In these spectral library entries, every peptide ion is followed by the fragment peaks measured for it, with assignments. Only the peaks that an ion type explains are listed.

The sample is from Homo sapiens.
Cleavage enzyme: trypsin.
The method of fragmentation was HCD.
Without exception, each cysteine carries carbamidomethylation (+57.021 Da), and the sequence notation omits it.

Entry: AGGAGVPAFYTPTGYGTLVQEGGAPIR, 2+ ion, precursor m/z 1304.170
120.081	8	Imm-F
141.102	6	internal PA-CO
169.097	26	internal PA
175.119	13	y1
243.110	6	internal GGAG
257.124	8	b4
286.151	18	a5
314.146	51	b5
316.165	41	internal PAF
385.219	83	a6
385.257	14	y3
395.204	21	b6-H2O
413.214	45	b6
479.229	24	internal PAFY
553.304	8	y6-NH3
570.336	27	y6
580.276	26	internal PAFYT
699.381	11	y7
700.377	13	y14-H2O^2
728.371	12	b9
808.421	13	y16^2
827.437	28	y8
858.951	7	y17^2
863.439	7	a10
891.432	10	b10
926.504	17	y9
974.468	6	b11-H2O
1039.590	9	y10
1089.052	11	y21-H2O^2
1098.059	21	y21^2
1140.639	8	y11
1197.659	32	y12
1360.717	10	y13
1417.742	15	y14
1615.845	100	y16
1716.890	28	y17
1879.968	12	y18
2195.120	13	y21
Confidence: 99%

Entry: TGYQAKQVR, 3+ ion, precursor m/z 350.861
101.071	31	Imm-Q
112.087	6	Imm-R-NH3
131.081	17	a2
136.076	100	Imm-Y
141.066	5	b2-H2O
158.092	11	y1-NH3
159.077	12	b2
175.119	60	y1
193.097	93	internal GY-CO
200.139	10	internal AK
221.091	16	internal GY
257.160	5	y2-NH3
274.187	16	y2
292.127	9	internal YQ
349.150	8	internal GYQ
356.711	39	y6-NH3^2
384.235	5	y3-H2O
385.218	8	y3-NH3
402.246	35	y3
446.753	11	y7^2
475.260	32	y8^2
530.340	40	y4
584.349	6	y5-NH3
601.377	98	y5
712.408	25	y6-NH3
729.435	49	y6
Confidence: 99%

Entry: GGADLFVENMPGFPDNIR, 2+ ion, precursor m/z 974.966
120.081	13	Imm-F
175.119	22	y1
186.087	10	b3
201.123	7	internal DL-CO
219.149	5	internal FV-CO
228.134	4	internal NI
229.117	7	internal DL
233.164	7	internal LF-CO
244.092	9	internal EN
247.144	5	internal FV
261.159	9	internal LF
288.202	6	y2
301.113	28	b4
327.130	8	internal PDN
343.161	7	internal VEN
376.185	8	internal DLF
385.217	5	y3-NH3
386.202	13	a5
396.186	4	b5-H2O
402.245	40	y3
414.196	14	b5
440.210	5	internal PDNI
490.225	4	internal FVEN
533.271	6	a6
543.253	5	b6-H2O
561.266	8	b6
597.298	12	y5-NH3
614.325	42	y5
761.394	5	y6
818.414	9	y7
898.443	8	y8-NH3
915.466	100	y8
1046.507	14	y9
1160.550	21	y10
1271.582	3	y11-H2O
1272.578	4	y11-H2O iso1
1289.593	24	y11
1388.662	18	y12
1535.731	8	y13
Confidence: 99%